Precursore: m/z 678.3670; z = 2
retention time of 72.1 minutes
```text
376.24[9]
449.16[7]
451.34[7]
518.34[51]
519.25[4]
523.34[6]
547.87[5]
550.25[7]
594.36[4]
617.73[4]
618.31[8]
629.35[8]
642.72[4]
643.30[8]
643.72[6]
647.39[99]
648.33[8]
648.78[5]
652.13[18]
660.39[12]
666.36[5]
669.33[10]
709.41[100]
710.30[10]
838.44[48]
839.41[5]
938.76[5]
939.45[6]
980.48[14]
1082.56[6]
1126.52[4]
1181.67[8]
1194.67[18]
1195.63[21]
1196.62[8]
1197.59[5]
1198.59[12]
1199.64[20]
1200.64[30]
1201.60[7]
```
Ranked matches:
  [TMTpro]-AFADEPFVR: 99%
Mods: a TMTpro tag on the N-terminus | Theoretical neutral mass: 1354.7206 Da | Bonds covered: 7 of 8 | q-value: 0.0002 | Residues whose order the peaks leave open: P6-F7
Identified fragments:
```text
376.24[9] <b1>
449.16[7] <?>
451.34[7] <?>
518.34[51] <y4>
519.25[4] <y4 iso1>
523.34[6] <b2>
547.87[5] <?>
550.25[7] <?>
594.36[4] <b3>
617.73[4] <?>
618.31[8] <?>
629.35[8] <y5-H2O>
642.72[4] <?>
643.30[8] <?>
643.72[6] <?>
647.39[99] <y5>
648.33[8] <y5 iso1>
648.78[5] <?>
652.13[18] <?>
660.39[12] <?>
666.36[5] <?>
669.33[10] <parent-H2O^2>
709.41[100] <b4>
710.30[10] <b4 iso1>
838.44[48] <b5>
839.41[5] <b5 iso1>
938.76[5] <?>
939.45[6] <?>
980.48[14] <y8>
1082.56[6] <b7>
1126.52[4] <?>
1181.67[8] <b8>
1194.67[18] <?>
1195.63[21] <?>
1196.62[8] <?>
1197.59[5] <?>
1198.59[12] <?>
1199.64[20] <?>
1200.64[30] <?>
1201.60[7] <?>
```

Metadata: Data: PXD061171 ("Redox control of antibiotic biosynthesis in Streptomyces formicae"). Material from Streptomyces formicae was analysed. Digestion protease: trypsin. The peptide ions were fragmented by CID; the mass spectrometer was Orbitrap Eclipse. Fragment m/z values are accurate only to about 0.5.